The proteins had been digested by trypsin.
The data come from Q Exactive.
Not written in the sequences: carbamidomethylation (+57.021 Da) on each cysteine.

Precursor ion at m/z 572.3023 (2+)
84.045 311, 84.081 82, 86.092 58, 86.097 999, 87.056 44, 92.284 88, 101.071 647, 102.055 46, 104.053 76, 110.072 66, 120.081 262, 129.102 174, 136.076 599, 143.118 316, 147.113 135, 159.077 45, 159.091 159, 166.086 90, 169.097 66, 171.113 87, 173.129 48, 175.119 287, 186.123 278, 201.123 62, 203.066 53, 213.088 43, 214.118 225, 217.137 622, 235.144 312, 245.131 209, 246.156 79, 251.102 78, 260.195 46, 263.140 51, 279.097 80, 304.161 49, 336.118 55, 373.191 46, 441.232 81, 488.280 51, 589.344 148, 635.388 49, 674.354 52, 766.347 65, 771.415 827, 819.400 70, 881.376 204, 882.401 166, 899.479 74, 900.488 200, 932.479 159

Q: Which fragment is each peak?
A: 175.119 [y1], 246.156 [y2], 488.280 [y4], 674.354 [y5], 771.415 [y6], 899.479 [y7], 245.131 [b2], 373.191 [b3], 441.232 [y7-H2O^2+], 217.137 [a2], 84.045 [Imm-E-H2O], 86.097 [Imm-L/I], 101.071 [Imm-Q], 102.055 [Imm-E], 104.053 [Imm-M], 159.091 [Imm-W]

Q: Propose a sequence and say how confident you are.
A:
1) MLQPWLEAR 0.99

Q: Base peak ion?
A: The peak at m/z 86.097 belongs to Imm-L/I, i.e. the immonium ion of leucine or isoleucine.

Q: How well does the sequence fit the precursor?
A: The error is -0.5 ppm, given a calculated m/z of 572.3026.

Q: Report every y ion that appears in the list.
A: y1, y2, y4, y5, y6 and y7.

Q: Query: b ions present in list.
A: b2 and b3.